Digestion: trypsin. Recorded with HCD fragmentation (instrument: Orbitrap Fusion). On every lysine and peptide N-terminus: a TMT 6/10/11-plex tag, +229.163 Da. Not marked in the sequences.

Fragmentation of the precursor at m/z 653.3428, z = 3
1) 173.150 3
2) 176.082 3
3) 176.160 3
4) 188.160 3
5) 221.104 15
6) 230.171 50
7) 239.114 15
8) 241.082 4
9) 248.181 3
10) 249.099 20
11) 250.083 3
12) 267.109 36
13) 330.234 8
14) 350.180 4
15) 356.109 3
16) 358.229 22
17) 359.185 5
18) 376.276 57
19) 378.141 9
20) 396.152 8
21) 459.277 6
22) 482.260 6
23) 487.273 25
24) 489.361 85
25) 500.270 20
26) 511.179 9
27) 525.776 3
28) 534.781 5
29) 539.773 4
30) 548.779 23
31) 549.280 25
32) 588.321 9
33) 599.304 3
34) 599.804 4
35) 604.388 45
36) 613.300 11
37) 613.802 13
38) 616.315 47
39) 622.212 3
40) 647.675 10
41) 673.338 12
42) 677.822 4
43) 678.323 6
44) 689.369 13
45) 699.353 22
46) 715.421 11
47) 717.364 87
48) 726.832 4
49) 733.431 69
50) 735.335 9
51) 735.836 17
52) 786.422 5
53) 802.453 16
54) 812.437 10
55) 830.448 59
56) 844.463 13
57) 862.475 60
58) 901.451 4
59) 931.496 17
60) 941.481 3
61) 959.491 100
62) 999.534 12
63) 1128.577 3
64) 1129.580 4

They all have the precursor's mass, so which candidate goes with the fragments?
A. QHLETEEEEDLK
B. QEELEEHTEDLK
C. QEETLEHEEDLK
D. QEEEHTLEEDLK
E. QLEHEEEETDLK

Best fit: C

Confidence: 0.99
Peaks accounted for:
959.491 → b6
717.364 → b4
489.361 → y2
733.431 → y4
862.475 → y5
830.448 → b5
376.276 → y1
230.171 → cleaved tag
616.315 → b3
604.388 → y3
267.109 → internal EH
549.280 → b7²⁺ M+1
487.273 → b2
548.779 → b7²⁺
699.353 → b4-H2O
358.229 → b1
249.099 → internal EH-H2O
500.270 → y6²⁺
931.496 → a6
802.453 → a5
239.114 → internal EH-CO
613.802 → b8²⁺ M+1
844.463 → y5-H2O
689.369 → a4
999.534 → y6
715.421 → y4-H2O
613.300 → b8²⁺
647.675 → parent-NH3³⁺
812.437 → b5-H2O
735.335 → b10²⁺
511.179 → internal HEED
588.321 → a3
378.141 → internal EHE-H2O
396.152 → internal EHE
330.234 → a1
678.323 → b9²⁺ M+1
459.277 → a2
677.822 → b9²⁺
539.773 → b7-H2O²⁺
1129.580 → y7 M+1
1128.577 → y7
941.481 → b6-H2O